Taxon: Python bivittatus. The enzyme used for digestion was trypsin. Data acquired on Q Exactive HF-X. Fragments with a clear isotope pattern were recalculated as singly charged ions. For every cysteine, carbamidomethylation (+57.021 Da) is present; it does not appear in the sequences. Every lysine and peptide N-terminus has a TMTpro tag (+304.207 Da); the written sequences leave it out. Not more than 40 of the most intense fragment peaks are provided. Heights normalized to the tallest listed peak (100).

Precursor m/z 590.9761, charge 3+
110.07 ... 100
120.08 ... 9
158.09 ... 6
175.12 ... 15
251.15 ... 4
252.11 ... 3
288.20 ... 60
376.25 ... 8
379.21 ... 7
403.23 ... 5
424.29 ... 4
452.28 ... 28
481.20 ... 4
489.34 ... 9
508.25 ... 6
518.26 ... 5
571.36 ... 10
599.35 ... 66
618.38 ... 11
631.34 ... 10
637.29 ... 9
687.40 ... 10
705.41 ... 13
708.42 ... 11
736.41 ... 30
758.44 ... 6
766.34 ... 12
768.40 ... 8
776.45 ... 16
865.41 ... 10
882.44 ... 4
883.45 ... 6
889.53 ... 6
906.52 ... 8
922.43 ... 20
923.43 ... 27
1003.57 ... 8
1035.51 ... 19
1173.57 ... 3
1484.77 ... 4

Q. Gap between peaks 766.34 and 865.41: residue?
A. Spacing 99.07 -> valine (V), residue mass 99.07.

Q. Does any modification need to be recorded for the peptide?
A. No, none to report.

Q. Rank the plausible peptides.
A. FFHLGVEEEFGR
Probability: 99%

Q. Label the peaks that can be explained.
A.
175.12  y1
379.21  y3
508.25  y4
637.29  y5
766.34  y6
865.41  y7
922.43  y8
1035.51  y9
518.26  y9^2
452.28  b1
599.35  b2
736.41  b3
906.52  b5
158.09  y1-NH3
424.29  a1
571.36  a2
708.42  a3
251.15  internal HL
110.07  imm H
120.08  imm F

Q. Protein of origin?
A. Eukaryotic translation initiation factor 3 subunit I (EIF3I, A0A9F2WDI5), residues 269 to 280.

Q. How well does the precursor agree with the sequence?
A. We calculate m/z 590.9760, so the error is +0.2 ppm.